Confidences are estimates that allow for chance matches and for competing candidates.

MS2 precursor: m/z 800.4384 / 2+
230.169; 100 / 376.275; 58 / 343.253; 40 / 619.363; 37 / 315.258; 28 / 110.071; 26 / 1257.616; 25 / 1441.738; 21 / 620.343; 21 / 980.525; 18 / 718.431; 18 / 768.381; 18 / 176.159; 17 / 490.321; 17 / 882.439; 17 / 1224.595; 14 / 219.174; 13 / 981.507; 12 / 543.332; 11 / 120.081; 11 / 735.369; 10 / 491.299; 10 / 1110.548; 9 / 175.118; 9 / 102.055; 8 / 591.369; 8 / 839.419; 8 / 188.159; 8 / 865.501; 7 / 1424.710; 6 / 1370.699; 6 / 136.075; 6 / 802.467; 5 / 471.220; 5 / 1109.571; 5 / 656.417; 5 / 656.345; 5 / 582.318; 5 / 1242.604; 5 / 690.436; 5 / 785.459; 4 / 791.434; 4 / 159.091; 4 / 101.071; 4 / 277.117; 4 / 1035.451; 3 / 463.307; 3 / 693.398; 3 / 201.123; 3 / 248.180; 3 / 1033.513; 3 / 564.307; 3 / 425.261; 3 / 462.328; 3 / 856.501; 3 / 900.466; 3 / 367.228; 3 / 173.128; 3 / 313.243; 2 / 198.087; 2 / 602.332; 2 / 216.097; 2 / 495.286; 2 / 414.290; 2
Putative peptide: [TMT6plex]-IFQ[Deamidated]VFDEDK[TMT6plex] 99%
Elemental formula: C69[13C]8H116N12[15N]2O22 | Calculated mass: 1598.8598 Da | Precursor error: +1.5 ppm | Matched intensity: 67% | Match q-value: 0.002 | Protein's organism: Nematostella vectensis | Measured neutral mass: 1598.862 Da
Annotation: 102.06 [Imm-E], 120.08 [Imm-F], 230.17 [cleaved tag], 277.12 [internal-FQ[Deamidated]], 315.26 [a(1)], 343.25 [b(1)], 376.28 [y(1)], 462.33 [a(2)], 490.32 [b(2)], 491.30 [y(2)], 591.37 [a(3)], 602.33 [b(3)-NH3], 619.36 [b(3)], 620.34 [y(3)], 690.44 [a(4)], 718.43 [b(4)], 735.37 [y(4)], 791.43 [precursor-H2O(2+)], 865.50 [b(5)], 882.44 [y(5)], 980.53 [b(6)], 981.51 [y(6)], 1109.57 [b(7)], 1110.55 [y(7)], 1224.60 [b(8)], 1257.62 [y(8)]

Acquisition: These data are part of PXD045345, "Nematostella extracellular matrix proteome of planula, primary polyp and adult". The sample material stems from Nematostella vectensis. Sample conditions: material: decellularized mesoglea (extracellular matrix). Proteins were digested with trypsin. The measurements were made on Q Exactive.